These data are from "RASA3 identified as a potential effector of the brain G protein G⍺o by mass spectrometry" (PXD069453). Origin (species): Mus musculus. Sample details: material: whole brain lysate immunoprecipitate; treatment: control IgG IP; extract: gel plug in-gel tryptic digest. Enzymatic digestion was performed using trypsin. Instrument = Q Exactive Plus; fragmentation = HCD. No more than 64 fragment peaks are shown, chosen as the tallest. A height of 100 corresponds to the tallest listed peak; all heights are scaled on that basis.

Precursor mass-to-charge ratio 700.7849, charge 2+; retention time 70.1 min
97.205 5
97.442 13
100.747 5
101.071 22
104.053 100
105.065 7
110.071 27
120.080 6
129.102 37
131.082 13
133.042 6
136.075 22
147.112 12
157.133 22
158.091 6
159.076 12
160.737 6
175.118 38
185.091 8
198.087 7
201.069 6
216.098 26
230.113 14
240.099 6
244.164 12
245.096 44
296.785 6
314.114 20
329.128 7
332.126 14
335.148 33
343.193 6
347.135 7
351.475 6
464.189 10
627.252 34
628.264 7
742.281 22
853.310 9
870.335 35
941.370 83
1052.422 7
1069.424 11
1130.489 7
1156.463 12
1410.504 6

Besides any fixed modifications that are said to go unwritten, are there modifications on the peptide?
Yes, as follows: acetylation on the N-terminus and carbamidomethylation on C10.

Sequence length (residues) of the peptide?
The peptide is 11 residues long.

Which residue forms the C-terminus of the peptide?
R, arginine.

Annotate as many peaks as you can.
101.071: immonium Q
104.053: immonium M
133.042: immonium C(cam)
136.075: immonium Y
158.091: y1-NH3
175.118: y1
198.087: int SQ-H2O
216.098: int SQ
245.096: b2
314.114: b3-H2O
329.128: int MSQ-H2O
332.126: b3
335.148: y2
347.135: int MSQ
464.189: y3
627.252: y4
742.281: y5
853.310: y6-NH3
870.335: y6
941.370: y7
1069.424: y8
1156.463: y9

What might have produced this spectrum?
[+42.0106]-AMSQAQDYEC[+57.0215]R, 99%